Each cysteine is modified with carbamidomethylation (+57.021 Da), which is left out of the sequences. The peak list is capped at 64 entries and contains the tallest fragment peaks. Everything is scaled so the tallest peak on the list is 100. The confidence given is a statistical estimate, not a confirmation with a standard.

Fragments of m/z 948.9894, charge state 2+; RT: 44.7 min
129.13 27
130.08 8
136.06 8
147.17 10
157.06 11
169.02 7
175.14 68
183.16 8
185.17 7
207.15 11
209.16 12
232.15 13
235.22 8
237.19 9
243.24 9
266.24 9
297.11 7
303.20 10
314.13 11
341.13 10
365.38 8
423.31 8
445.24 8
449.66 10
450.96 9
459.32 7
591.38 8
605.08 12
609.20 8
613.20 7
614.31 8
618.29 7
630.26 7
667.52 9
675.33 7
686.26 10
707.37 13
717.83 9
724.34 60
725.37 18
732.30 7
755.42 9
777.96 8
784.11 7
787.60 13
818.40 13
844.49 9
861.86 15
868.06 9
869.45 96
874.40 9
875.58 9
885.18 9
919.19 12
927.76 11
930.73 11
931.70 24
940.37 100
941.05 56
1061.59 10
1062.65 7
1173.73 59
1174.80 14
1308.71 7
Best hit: RAAYFDGTVEAYLHKR (good)
Molecular formula: C86H129N25O24
Theoretical neutral mass: 1895.9642 Da
Mass error: +0.0 ppm
Share of listed intensity explained: 42%
Backbone bonds with an ion: 5 of 15
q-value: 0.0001
Source protein: Elongation factor Ts (tsf, A0QVB9)
Annotated peaks: {"a1": 129.13, "imm. Y": 136.06, "y1-H2O": 157.06, "y1": 175.14, "y2": 303.20, "y3-NH3": 423.31, "b4-NH3": 445.24, "b5-H2O": 591.38, "b5": 609.20, "b6-NH3": 707.37, "b6": 724.34, "b6 13C": 725.37, "y6": 787.60, "precursor-H2O^2": 940.37, "y10": 1173.73, "y10 13C": 1174.80}

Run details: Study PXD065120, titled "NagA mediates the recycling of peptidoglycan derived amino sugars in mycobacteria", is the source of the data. The sample is from Mycolicibacterium smegmatis. Conditions of this sample: material: whole cells; medium: Middlebrook 7H9; time: mid-exponential phase (OD600 0.8); genotype: nagA deletion mutant. Digest: trypsin. Measurements were performed with Orbitrap Fusion as the instrument. Fragments were measured at unit resolution, so match them within 0.5 m/z.